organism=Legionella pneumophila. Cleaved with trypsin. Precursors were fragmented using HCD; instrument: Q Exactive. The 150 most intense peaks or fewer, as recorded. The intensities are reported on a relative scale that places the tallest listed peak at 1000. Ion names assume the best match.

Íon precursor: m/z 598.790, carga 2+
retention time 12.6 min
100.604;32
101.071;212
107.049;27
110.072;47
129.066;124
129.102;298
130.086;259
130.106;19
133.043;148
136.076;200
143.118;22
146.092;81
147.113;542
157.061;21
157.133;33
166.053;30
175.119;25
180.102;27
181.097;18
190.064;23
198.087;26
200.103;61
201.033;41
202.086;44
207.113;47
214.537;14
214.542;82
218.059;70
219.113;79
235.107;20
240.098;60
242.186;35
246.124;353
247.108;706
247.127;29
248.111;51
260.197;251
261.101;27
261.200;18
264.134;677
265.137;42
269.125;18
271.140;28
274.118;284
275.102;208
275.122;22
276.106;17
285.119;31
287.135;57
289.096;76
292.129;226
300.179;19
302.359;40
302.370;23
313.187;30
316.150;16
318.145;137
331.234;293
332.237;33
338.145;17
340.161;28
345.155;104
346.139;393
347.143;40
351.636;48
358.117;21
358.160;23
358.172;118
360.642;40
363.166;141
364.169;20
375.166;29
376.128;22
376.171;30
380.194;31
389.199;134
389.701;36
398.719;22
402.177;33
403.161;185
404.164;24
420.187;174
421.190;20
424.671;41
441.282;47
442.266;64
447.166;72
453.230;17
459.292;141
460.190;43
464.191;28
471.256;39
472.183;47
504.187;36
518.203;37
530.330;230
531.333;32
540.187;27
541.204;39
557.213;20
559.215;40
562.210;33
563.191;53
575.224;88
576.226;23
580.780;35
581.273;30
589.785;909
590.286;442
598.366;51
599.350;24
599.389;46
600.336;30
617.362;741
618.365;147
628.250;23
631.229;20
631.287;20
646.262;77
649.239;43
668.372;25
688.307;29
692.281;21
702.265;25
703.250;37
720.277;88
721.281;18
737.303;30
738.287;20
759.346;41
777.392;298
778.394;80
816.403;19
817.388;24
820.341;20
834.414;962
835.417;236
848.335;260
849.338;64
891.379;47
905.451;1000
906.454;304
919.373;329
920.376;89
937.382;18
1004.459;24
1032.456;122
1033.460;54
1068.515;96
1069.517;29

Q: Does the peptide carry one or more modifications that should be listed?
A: Yes, as follows: carbamidomethylation on C5.

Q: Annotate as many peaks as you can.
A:
101.071 a1
129.066 internal AG
129.102 y1-H2O
130.086 y1-NH3
130.106 y1-H2O M+1
133.043 imm C(cam)
136.076 imm Y
147.113 y1
190.064 internal GC(cam)-CO
200.103 internal AQ
207.113 internal YA-CO
218.059 internal GC(cam)
235.107 internal YA
242.186 y2-H2O
260.197 y2
261.200 y2 M+1
264.134 a2
265.137 a2 M+1
269.125 internal SAQ-H2O
271.140 internal AQA
274.118 b2-H2O
275.102 b2-NH3
275.122 b2-H2O M+1
276.106 b2-NH3 M+1
287.135 internal SAQ
289.096 internal AGC(cam)
292.129 b2
300.179 y6-H2O++
313.187 internal QAL
331.234 y3
332.237 y3 M+1
345.155 b3-H2O
346.139 b3-NH3
347.143 b3-NH3 M+1
358.172 internal SAQA
363.166 b3
364.169 b3 M+1
376.128 internal AGC(cam)S
380.194 y7-H2O++
389.199 y7++
389.701 y7++ M+1
402.177 b4-H2O
403.161 b4-NH3
404.164 b4-NH3 M+1
420.187 b4
421.190 b4 M+1
441.282 y4-H2O
442.266 y4-NH3
447.166 internal C(cam)SAQ
453.230 y9++
459.292 y4
530.330 y5
531.333 y5 M+1
562.210 b5-H2O
563.191 b5-NH3
589.785 p-H2O++
590.286 p-H2O++ M+1
617.362 y6
618.365 y6 M+1
649.239 b6-H2O
720.277 b7-H2O
721.281 b7-H2O M+1
738.287 b7
777.392 y7
778.394 y7 M+1
816.403 y8-H2O
817.388 y8-NH3
834.414 y8
835.417 y8 M+1
848.335 b8-H2O
849.338 b8-H2O M+1
905.451 y9
906.454 y9 M+1
919.373 b9-H2O
920.376 b9-H2O M+1
937.382 b9
1032.456 b10-H2O
1033.460 b10-H2O M+1
1068.515 y10
1069.517 y10 M+1

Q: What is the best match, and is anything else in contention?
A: QYAGC(cam)SAQALK (99%)